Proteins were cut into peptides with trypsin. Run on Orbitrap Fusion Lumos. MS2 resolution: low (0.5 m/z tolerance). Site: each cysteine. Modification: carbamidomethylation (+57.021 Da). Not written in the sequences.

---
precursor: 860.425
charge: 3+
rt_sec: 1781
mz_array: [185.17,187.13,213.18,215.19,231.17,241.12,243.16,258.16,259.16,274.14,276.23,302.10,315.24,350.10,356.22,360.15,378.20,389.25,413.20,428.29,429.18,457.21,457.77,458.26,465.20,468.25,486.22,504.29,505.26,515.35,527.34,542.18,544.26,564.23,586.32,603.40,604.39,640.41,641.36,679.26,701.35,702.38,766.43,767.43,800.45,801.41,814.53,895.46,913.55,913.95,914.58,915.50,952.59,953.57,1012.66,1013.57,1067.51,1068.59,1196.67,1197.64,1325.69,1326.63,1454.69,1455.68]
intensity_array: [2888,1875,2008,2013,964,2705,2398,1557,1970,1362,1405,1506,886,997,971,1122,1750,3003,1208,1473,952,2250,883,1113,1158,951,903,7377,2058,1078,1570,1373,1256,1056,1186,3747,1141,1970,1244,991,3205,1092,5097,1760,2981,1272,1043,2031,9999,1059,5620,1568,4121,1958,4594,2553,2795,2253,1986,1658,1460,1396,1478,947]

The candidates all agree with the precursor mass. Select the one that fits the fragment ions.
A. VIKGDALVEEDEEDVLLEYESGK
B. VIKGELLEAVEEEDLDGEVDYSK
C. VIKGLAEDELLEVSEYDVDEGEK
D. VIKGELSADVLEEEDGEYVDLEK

VIKGELSADVLEEEDGEYVDLEK, labeled D. b and y ions with a match: 5 for A, 5 for B, 8 for C and 19 for D.

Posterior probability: 99%
Annotation: a2 = 185.17, b2 = 213.18, y2-H2O = 258.16, y2-NH3 = 259.16, y2 = 276.23, y3 = 389.25, b9²⁺ = 457.21, y4 = 504.29, y4+i = 505.26, b5 = 527.34, y5-NH3 = 586.32, y5 = 603.40, y5+i = 604.39, b6 = 640.41, y6 = 766.43, y6+i = 767.43, b15²⁺ = 814.53, y7 = 895.46, b9 = 913.55, y8 = 952.59, y8+i = 953.57, b10 = 1012.66, b10+i = 1013.57, y9 = 1067.51, y9+i = 1068.59, y10 = 1196.67, y10+i = 1197.64, y11 = 1325.69, y11+i = 1326.63, y12 = 1454.69, y12+i = 1455.68